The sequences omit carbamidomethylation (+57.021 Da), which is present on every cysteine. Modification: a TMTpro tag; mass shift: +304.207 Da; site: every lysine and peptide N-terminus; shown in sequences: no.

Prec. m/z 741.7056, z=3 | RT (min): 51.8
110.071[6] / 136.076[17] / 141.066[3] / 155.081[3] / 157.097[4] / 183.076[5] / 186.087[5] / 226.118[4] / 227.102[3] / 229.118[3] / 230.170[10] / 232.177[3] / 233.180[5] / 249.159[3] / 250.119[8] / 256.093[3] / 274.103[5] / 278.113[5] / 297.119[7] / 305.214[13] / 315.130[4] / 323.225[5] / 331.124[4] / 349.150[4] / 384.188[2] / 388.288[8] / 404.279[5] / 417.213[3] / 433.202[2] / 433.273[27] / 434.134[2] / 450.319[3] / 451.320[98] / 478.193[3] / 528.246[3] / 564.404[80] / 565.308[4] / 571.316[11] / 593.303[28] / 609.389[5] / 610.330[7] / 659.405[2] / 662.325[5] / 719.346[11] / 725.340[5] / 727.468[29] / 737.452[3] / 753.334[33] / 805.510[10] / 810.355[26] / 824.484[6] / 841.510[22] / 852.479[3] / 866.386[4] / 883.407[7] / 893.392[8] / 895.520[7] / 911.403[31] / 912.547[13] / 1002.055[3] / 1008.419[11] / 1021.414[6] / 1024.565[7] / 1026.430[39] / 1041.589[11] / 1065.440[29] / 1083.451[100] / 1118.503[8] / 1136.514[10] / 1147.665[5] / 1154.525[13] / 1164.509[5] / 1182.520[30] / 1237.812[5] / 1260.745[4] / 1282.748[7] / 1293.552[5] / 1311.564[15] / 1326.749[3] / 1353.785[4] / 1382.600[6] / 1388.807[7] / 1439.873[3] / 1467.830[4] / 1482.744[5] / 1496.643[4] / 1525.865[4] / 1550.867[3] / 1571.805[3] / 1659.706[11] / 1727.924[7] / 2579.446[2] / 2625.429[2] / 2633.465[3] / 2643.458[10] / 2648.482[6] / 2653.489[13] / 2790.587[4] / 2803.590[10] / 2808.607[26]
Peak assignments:
* 136.076 = Imm-Y
* 157.097 = internal GV
* 186.087 = internal AN
* 229.118 = internal VE
* 250.119 = internal NY-CO
* 256.093 = internal GTD-H2O
* 274.103 = internal GTD
* 278.113 = internal NY
* 297.119 = internal EAN-H2O
* 305.214 = cleaved tag
* 315.130 = internal EAN
* 331.124 = internal GTDG
* 349.150 = internal ANY
* 433.273 = b1
* 434.134 = internal CGTD
* 451.320 = y1
* 478.193 = internal EANY
* 564.404 = y2
* 565.308 = a2
* 593.303 = b2
* 725.340 = a3
* 727.468 = y3
* 753.334 = b3
* 810.355 = b4
* 824.484 = y4-NH3
* 841.510 = y4
* 883.407 = a5
* 893.392 = b5-H2O
* 895.520 = y5-NH3
* 911.403 = b5
* 912.547 = y5
* 1008.419 = b6-H2O
* 1024.565 = y6-NH3
* 1026.430 = b6
* 1041.589 = y6
* 1065.440 = b7-H2O
* 1083.451 = b7
* 1154.525 = a8
* 1164.509 = b8-H2O
* 1182.520 = b8
* 1293.552 = b9-H2O
* 1311.564 = b9
* 1382.600 = b10
* 1496.643 = b11
* 1659.706 = b12
Leading candidate: QCCGTDGVEANYIK [very high, 99%]
Mods: only the fixed ones; Elemental formula: C81[13C]14H153N21[15N]4O31S2; Monoisotopic mass: 2222.0957 Da; Precursor error: -0.3 ppm; Explained intensity: 72%; Bonds covered: 13 of 13; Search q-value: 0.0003; Protein match: Splicing factor 3B subunit 1 (Sf3b1, G3V7T6); Protein positions: 794-807; Taxon: Rattus norvegicus; Observed mass: 2222.095 Da

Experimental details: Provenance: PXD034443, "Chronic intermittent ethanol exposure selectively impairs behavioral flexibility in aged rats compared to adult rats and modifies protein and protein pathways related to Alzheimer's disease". The biological material was derived from Rattus norvegicus. Experimental condition: material: hippocampus; time: young adult (8 weeks old at start); tmt mix: ethanol gavage and water gavage rats; fraction: 20. Protein cleavage by trypsin. Instrument of acquisition: Q Exactive HF.